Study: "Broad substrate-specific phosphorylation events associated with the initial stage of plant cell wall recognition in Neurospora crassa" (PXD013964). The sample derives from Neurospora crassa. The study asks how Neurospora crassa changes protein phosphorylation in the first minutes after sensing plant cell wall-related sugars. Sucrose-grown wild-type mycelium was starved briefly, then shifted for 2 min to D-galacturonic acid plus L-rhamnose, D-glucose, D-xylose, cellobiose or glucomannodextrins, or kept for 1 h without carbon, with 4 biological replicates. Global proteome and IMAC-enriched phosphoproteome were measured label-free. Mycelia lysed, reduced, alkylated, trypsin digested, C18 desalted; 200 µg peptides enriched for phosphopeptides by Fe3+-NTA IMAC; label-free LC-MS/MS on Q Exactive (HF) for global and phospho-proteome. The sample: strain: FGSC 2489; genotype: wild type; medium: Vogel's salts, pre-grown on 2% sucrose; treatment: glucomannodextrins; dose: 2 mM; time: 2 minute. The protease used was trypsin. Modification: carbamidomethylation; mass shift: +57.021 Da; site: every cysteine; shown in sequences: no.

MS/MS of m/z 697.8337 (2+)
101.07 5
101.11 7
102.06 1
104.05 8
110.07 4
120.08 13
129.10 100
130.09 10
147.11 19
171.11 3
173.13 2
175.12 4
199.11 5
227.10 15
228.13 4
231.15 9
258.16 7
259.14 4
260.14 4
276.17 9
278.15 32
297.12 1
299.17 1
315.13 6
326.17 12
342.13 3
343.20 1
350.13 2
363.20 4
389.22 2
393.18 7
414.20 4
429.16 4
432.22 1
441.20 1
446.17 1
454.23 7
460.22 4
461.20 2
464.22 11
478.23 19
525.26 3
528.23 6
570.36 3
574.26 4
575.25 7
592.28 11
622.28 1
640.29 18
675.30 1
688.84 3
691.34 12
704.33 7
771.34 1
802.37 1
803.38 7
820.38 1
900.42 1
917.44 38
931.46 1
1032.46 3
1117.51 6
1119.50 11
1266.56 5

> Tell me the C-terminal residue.
K = lysine.

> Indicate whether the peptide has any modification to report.
Nope.

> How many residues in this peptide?
The peptide is 12 residues long.

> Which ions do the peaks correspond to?
101.07 = immonium Q; 101.11 = a1; 102.06 = immonium E; 104.05 = immonium M; 120.08 = immonium F; 129.10 = y1-H2O; 130.09 = y1-NH3; 147.11 = y1; 199.11 = internal PE-CO; 227.10 = internal PE; 228.13 = internal VQ; 258.16 = b2-H2O; 259.14 = b2-NH3; 260.14 = y2-H2O; 276.17 = b2; 278.15 = y2; 299.17 = internal VQA; 315.13 = internal QAD; 326.17 = internal PEV; 342.13 = internal DPE; 350.13 = internal FSD; 363.20 = b3; 393.18 = y3; 414.20 = internal VQAD; 429.16 = internal SDPE; 441.20 = internal DPEV; 446.17 = internal QADM; 454.23 = internal PEVQ; 460.22 = b4-H2O; 461.20 = b4-NH3; 464.22 = y4; 478.23 = b4; 525.26 = internal PEVQA; 574.26 = y5-H2O; 575.25 = y5-NH3; 592.28 = y5; 640.29 = internal PEVQAD; 688.84 = precursor-H2O++; 691.34 = y6; 704.33 = b6; 802.37 = y7-H2O; 803.38 = b7; 820.38 = y7; 900.42 = y8-NH3; 917.44 = y8; 931.46 = b8; 1032.46 = y9; 1117.51 = b10; 1119.50 = y10; 1266.56 = y11

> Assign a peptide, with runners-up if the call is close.
1) KFSDPEVQADMK (high, 99%)

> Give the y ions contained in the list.
y1, y2, y3, y4, y5, y6, y7, y8, y9, y10 and y11.

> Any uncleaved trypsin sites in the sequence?
Yes, 1: after K1.

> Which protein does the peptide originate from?
Heat shock 70 kDa protein (hsps-1, Q01233), residues 75 to 86.